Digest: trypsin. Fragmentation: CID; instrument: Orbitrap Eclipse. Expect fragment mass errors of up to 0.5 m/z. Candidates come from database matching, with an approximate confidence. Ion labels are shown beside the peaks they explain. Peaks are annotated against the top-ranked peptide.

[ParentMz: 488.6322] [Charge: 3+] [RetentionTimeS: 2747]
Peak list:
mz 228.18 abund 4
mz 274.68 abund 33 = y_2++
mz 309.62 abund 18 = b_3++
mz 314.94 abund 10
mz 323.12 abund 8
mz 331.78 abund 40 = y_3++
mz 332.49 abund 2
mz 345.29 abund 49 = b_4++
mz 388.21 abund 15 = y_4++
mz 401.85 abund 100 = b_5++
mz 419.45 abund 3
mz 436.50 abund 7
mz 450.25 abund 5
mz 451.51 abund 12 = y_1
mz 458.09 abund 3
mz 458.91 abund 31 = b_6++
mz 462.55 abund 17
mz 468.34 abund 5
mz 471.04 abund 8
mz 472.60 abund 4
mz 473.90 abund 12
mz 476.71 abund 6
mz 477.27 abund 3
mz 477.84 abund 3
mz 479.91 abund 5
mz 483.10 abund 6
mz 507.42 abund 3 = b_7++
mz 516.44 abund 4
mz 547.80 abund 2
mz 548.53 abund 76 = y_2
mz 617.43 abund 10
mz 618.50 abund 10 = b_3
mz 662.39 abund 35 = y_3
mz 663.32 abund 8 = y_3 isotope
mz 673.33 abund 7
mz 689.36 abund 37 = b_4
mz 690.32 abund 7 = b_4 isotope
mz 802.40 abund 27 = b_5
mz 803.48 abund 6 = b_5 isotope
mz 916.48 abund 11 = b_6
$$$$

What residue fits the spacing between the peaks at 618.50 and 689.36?
Taking the difference yields 70.86, in agreement with alanine (A), residue mass 71.04.

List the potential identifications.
{"[+304.2071]-ANQAINPK[+304.2071]": "99%"}

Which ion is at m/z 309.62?
The peak at m/z 309.62 belongs to b_3++, i.e. the first 3 residues (ANQ), charge 2+.

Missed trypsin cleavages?
Zero.

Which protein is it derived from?
Probable ATP-dependent RNA helicase DDX5 (Ddx5, Q61656), residues 463 to 470 (shared; other genes: 1).

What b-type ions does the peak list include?
b3, b4, b5, b6 and b7.